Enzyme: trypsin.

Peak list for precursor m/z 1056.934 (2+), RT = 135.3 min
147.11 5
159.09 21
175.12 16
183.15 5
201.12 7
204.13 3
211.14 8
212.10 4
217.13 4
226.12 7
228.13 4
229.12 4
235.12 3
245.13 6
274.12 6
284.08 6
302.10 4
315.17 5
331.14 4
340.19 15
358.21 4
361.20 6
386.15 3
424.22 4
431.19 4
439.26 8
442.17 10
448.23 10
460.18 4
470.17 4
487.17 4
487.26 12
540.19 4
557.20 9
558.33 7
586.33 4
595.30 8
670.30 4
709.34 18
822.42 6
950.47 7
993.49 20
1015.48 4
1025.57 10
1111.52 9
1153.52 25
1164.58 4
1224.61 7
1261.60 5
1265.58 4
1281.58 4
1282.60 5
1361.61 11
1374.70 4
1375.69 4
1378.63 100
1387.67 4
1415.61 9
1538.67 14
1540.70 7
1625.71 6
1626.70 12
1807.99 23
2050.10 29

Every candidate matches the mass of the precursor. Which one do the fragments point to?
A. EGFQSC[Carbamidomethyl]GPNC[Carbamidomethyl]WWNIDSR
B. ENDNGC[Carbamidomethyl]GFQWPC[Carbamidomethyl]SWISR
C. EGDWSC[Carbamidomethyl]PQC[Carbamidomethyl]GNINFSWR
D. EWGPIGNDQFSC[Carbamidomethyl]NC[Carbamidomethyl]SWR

Answer: C, EGDWSC[Carbamidomethyl]PQC[Carbamidomethyl]GNINFSWR. Count of matched b and y ions: 1 for A, 1 for B, 13 for C and 3 for D.

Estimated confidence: firm
Annotation: 1378.63 y11 | 1153.52 y9 | 159.09 W immonium | 993.49 y8 | 709.34 y5 | 175.12 y1 | 1538.67 y12 | 1361.61 y11-NH3 | 448.23 y3 | 557.20 b5-H2O | 595.30 y4 | 226.12 PQ internal | 361.20 y2 | 284.08 b3-H2O | 274.12 WS internal | 1625.71 y13 | 822.42 y6 | 1281.58 y10 | 470.17 b4-H2O | 670.30 PQC[Carbamidomethyl]GNI internal | 302.10 b3 | 228.13 NI internal | 386.15 C[Carbamidomethyl]PQ internal
Likely co-fragmented peptide: FPLEVLGPC[Carbamidomethyl]NTANNYGYGK [z=2] - 147.11 y1 | 204.13 y2 | 245.13 b2 | 358.21 b3 | 424.22 y4 | 487.26 b4 | 586.33 b5 | 1415.61 y13